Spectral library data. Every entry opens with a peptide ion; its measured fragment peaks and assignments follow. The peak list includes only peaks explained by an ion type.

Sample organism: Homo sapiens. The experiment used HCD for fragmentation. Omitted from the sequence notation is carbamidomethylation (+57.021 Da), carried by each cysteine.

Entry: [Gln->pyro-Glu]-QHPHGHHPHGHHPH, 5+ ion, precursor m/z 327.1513
<pre>
"110.072","999" [imm H];
"156.077","163" [y1];
"167.093","40" [int(HG-CO)];
"195.088","53" [int(HG)];
"195.598","88" [y3(2+)];
"221.104","191" [a2];
"235.119","282" [y2-H2O];
"249.099","162" [b2];
"253.130","139" [y2];
"273.465","139" [y7(3+)];
"292.638","32" [y5(2+)];
"332.146","44" [int(HGH)];
"339.149","39" [b6(2+)];
"361.168","76" [y6(2+)];
"429.200","48" [int(HPHG)];
"469.206","44" [int(HGHH)];
"540.229","29" [b5];
"584.269","28" [y5];
"649.296","57" [a6];
"677.291","72" [b6]
</pre>
Probability correct: 99%

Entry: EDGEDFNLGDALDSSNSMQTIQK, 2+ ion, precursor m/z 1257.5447
<pre>
"120.081","214" [imm F];
"187.072","251" [int(GE)];
"257.160","236" [y2-H2O];
"258.145","308" [y2-NH3];
"275.172","413" [y2];
"284.088","209" [b3-H2O];
"302.098","358" [b3];
"388.257","193" [y3];
"489.303","447" [y4];
"528.158","490" [b5-H2O];
"617.363","293" [y5];
"790.252","209" [b7-NH3];
"835.430","294" [y7];
"902.352","352" [b8-H2O];
"949.468","205" [y8];
"1036.500","288" [y9];
"1123.545","426" [y10];
"1238.571","717" [y11];
"1351.638","436" [y12];
"1422.692","445" [y13];
"1537.702","301" [y14];
"1577.696","214" [y15-NH3];
"1594.742","999" [y15];
"1707.800","235" [y16];
"1821.854","200" [y17]
</pre>
Probability correct: 90%